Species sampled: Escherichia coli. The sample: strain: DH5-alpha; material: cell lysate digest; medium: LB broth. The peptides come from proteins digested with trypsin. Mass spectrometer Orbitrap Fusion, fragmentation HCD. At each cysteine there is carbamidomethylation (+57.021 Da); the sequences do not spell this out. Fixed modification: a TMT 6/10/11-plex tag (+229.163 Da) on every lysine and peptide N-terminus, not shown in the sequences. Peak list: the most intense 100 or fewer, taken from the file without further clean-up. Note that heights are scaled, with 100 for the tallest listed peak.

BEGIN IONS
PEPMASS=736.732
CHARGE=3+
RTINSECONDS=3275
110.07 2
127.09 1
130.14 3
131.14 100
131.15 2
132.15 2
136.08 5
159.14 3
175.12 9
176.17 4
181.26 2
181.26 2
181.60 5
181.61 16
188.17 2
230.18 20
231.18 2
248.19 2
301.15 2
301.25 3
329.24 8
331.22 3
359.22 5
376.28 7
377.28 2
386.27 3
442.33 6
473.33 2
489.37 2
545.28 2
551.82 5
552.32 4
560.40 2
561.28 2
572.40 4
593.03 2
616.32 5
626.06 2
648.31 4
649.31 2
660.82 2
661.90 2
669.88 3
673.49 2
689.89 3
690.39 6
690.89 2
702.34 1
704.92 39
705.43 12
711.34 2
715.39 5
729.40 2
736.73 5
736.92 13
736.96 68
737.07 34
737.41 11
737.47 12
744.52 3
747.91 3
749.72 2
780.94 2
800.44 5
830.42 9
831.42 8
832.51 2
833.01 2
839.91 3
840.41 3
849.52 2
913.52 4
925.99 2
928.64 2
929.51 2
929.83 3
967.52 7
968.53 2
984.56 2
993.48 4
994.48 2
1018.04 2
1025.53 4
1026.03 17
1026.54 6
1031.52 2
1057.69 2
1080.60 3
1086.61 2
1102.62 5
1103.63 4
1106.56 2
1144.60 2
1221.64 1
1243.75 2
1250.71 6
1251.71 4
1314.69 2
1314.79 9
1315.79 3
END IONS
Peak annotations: 131.14 tag reporter | 830.42 b6 | 175.12 y1 | 831.42 b6+i | 136.08 immonium Y | 736.73 p^3 | 359.22 b1 | 1102.62 y7 | 551.82 y7^2 | 715.39 b5 | 1103.63 y7+i | 993.48 b7 | 552.32 y7^2+i | 648.31 y5 | 689.89 y9^2 | 130.14 tag reporter | 331.22 a1 | 994.48 b7+i | 131.15 tag reporter | 132.15 tag reporter+i | 649.31 y5+i | 1106.56 b8 | 780.94 b10^2
Interpretation: ELGADDYLPKPFNDR, 0.99
Calculated mass: 2207.1628 Da; Bonds covered: 7 of 14; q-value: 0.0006; Species: Escherichia coli; Precursor neutral mass: 2207.174 Da; Peptide ends: one end was not made by the enzyme